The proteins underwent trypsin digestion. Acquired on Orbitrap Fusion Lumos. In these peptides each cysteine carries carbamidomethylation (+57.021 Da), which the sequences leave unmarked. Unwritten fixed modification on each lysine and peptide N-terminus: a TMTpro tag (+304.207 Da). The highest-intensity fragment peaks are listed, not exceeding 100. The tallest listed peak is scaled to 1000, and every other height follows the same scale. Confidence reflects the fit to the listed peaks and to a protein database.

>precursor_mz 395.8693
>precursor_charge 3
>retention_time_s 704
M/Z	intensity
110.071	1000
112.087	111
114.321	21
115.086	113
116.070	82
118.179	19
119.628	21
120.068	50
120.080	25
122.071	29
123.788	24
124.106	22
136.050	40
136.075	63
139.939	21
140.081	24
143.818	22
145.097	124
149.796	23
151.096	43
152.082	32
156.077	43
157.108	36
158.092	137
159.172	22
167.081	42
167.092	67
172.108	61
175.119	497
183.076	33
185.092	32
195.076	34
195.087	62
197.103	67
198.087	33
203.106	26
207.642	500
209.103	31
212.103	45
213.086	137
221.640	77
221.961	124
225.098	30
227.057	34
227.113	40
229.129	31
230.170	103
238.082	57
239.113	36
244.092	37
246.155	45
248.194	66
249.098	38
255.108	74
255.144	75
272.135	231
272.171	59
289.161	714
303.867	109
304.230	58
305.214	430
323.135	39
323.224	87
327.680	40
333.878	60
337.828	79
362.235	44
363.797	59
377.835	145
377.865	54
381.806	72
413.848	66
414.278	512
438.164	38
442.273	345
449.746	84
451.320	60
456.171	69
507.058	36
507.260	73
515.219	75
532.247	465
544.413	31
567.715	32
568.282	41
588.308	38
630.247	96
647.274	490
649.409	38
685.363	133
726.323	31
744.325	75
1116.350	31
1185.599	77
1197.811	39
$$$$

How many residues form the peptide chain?
Length: 7 residues.

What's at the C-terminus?
R = arginine.

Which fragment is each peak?
175.119 y1 | 289.161 y2 | 532.247 y4 | 647.274 y5 | 744.325 y6 | 442.273 b1 | 221.640 b1²⁺ | 327.680 b3²⁺ | 157.108 y1-H2O | 158.092 y1-NH3 | 272.135 y2-NH3 | 515.219 y4-NH3 | 630.247 y5-NH3 | 726.323 y6-H2O | 414.278 a1 | 1185.599 precursor | 185.092 int(PN[+0.9840]-CO) | 213.086 int(PN[+0.9840]) | 244.092 int(N[+0.9840]Q) | 456.171 int(PN[+0.9840]QD) | 110.071 imm. H | 112.087 imm. R-NH3 | 305.214 whole tag

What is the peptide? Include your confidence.
HPN[+0.9840]QDNR
Match probability: 98%

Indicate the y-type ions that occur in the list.
y1, y2, y4, y5 and y6.

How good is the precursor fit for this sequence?
m/z (calc) = 395.8692; error = +0.2 ppm.

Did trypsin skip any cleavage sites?
Missed sites: 0.